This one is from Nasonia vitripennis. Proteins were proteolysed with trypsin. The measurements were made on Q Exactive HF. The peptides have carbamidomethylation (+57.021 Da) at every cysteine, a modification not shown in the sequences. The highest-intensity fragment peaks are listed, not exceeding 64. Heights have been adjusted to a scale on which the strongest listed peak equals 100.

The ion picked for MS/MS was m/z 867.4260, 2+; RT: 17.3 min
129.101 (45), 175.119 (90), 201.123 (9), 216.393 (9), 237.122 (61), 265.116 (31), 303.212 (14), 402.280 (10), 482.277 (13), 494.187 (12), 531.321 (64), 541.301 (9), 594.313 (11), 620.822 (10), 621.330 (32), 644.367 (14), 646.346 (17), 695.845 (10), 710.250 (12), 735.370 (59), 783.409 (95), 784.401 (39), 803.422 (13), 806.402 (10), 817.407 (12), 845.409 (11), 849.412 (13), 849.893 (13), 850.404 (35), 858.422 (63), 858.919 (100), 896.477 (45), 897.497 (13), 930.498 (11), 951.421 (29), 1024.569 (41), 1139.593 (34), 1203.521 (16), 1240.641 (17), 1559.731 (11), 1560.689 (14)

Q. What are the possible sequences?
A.
1. TYNDTDKIHDEVKR 0.99

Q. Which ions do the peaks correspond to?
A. 175.12 [y1], 237.12 [a2], 265.12 [b2], 303.21 [y2], 402.28 [y3], 494.19 [b4], 531.32 [y4], 620.82 [y10(2+)], 646.35 [y5], 710.25 [b6], 735.37 [y12(2+)], 783.41 [y6], 858.42 [precursor-18(2+)], 858.92 [precursor-17(2+)], 896.48 [y7], 951.42 [b8], 1024.57 [y8], 1139.59 [y9], 1203.52 [b10], 1240.64 [y10], 1559.73 [b13]

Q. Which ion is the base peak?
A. m/z 858.919 represents precursor-17(2+), namely the whole peptide after loss of ammonia.

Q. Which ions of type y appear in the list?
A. y1, y2, y3, y4, y5, y6, y7, y8, y9, y10 and y12.